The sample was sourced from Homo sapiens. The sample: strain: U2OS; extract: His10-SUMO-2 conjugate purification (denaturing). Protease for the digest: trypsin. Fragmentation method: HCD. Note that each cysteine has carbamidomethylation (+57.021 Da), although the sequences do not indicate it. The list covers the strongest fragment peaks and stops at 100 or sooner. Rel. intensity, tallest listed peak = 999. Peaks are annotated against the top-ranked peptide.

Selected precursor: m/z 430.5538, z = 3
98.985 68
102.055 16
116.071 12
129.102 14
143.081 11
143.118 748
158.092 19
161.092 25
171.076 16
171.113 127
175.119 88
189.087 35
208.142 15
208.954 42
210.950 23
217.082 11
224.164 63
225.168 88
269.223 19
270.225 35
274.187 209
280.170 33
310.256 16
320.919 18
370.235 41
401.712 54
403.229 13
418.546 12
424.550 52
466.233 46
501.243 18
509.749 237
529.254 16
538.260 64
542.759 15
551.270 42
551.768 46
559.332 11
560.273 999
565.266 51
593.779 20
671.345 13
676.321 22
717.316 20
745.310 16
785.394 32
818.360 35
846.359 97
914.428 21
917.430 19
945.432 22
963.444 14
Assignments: 102.055: imm E; 143.118: a2; 158.092: y1-NH3; 161.092: TS-CO internal; 171.076: TS-H2O internal; 171.113: b2; 175.119: y1; 189.087: TS internal; 217.082: SE internal; 274.187: y2; 280.170: y4++; 401.712: y6++; 403.229: y3; 424.550: p-H2O+++; 466.233: y7++; 509.749: y8++; 551.270: y9-H2O++; 551.768: y9-H2O++ isotope; 559.332: y4; 560.273: y9++; 671.345: y5-NH3; 785.394: y6-NH3; 914.428: y7-NH3
First choice: GITSENEREVR
Confidence in the match: firm
Calculated mass: 1288.6371 Da; Matched intensity: 76%; Backbone bonds with an ion: 8 of 10; From protein: Wolframin (WFS1, O76024); Taxon: Homo sapiens; Order not fixed by the main ion series: G1-I2, N6-E7